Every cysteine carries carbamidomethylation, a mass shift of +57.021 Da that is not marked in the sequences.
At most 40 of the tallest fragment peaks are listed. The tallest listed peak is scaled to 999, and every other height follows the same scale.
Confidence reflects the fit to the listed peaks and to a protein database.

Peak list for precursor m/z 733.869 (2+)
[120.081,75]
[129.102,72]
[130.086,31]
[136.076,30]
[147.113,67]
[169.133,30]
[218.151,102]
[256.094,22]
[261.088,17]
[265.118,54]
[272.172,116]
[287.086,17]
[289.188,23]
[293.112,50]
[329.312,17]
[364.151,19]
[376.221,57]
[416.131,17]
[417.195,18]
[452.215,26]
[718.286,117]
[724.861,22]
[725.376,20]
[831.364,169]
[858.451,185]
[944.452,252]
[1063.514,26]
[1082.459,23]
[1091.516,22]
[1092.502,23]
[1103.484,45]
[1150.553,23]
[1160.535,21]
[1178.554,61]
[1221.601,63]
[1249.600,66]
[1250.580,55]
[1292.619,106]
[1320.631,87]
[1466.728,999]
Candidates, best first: {"YN[Ammonia-loss]REGDLLFSAAK": "leaning, 70%"}
Peaks accounted for: parent at 1466.728; b8 at 944.452; b7 at 831.364; b6 at 718.286; y2 at 218.151; b12 at 1320.631; imm. F at 120.081; y1-H2O at 129.102; y1 at 147.113; b11 at 1249.600; a11 at 1221.601; b10 at 1178.554; y4 at 376.221; y1-NH3 at 130.086; imm. Y at 136.076; a10 at 1150.553; y3 at 289.188; b9 at 1091.516; parent-H2O++ at 724.861; b10-H2O at 1160.535; b3 at 417.195; b2 at 261.088

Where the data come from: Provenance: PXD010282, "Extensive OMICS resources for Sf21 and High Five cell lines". The study's record names Spodoptera frugiperda and Trichoplusia ni. Sample conditions: strain: High Five; material: cells; extract: tryptic peptides, high pH reversed-phase prefractionated; method: MaxQuant Andromeda peak list, HCD FTMS. Proteins were cut into peptides with trypsin. Note that fragments of known charge are reported as if singly charged.